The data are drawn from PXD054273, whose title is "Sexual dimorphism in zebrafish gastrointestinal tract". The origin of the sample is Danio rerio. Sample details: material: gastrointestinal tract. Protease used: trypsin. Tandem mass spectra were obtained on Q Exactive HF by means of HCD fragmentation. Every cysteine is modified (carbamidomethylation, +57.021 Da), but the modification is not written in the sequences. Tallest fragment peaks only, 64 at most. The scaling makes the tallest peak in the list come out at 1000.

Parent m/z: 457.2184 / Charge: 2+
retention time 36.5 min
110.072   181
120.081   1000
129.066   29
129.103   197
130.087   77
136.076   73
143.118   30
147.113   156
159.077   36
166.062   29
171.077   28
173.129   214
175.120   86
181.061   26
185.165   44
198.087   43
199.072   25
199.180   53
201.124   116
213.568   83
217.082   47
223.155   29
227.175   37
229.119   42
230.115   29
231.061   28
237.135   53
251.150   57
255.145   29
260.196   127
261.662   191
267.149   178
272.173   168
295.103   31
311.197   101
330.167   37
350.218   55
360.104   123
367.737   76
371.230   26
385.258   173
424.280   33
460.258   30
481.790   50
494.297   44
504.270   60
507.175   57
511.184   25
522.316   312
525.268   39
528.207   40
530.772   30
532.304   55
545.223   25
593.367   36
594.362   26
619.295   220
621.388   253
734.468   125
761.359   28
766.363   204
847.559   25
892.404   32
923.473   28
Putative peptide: FFDDEIK
Chance of being right: 98%
Precursor mass error: -0.7 ppm
Matched intensity: 41%
Cleavages seen: 5 of 6
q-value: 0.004
Fragment assignments: immonium F = 120.081; y1-H2O+ = 129.103; y1-NH3+ = 130.087; y1+ = 147.113; y2+ = 260.196; a2+ = 267.149; internal DDE = 360.104; y3-H2O+ = 371.230; y4+ = 504.270; internal FDDE = 507.175; y5+ = 619.295; y6+ = 766.363